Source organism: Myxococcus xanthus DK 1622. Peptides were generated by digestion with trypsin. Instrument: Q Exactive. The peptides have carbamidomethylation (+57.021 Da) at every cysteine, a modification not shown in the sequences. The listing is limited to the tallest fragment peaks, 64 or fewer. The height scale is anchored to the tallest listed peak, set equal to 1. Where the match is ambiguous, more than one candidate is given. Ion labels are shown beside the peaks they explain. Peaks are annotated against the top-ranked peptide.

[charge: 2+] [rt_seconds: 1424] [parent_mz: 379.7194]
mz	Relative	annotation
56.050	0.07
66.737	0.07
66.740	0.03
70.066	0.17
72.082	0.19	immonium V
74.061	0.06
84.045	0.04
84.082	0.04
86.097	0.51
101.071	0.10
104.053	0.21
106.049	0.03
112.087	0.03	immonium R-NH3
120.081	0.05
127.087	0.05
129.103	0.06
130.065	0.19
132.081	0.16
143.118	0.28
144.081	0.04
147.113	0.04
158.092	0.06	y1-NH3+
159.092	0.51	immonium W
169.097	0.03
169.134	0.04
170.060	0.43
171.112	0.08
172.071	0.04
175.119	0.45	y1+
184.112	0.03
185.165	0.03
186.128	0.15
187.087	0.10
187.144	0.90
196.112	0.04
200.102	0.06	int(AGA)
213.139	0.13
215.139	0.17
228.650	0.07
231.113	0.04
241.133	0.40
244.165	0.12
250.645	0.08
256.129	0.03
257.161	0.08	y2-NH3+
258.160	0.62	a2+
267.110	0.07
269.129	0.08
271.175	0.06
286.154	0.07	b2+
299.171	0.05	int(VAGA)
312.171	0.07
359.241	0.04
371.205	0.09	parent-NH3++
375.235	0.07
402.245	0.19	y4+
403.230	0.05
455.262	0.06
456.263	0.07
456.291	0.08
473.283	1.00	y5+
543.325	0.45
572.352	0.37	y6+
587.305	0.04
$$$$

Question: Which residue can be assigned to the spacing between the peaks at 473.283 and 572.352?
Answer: Gap of 99.069 observed, consistent with residue mass 99.068 for valine (V).

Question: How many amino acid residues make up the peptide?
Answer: It contains 7 residues.

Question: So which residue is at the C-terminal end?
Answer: R = arginine.

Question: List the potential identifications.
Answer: WVAGAVR, 99%

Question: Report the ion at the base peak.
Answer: mz=473.283; ion=y5+; description=the last 5 residues (AGAVR), charge 1+

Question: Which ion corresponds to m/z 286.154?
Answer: The signal at m/z 286.154 is annotated b2+: the first 2 residues (WV), charge 1+.

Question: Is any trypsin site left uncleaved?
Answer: Missed sites: 0.

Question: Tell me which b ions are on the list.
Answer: b2.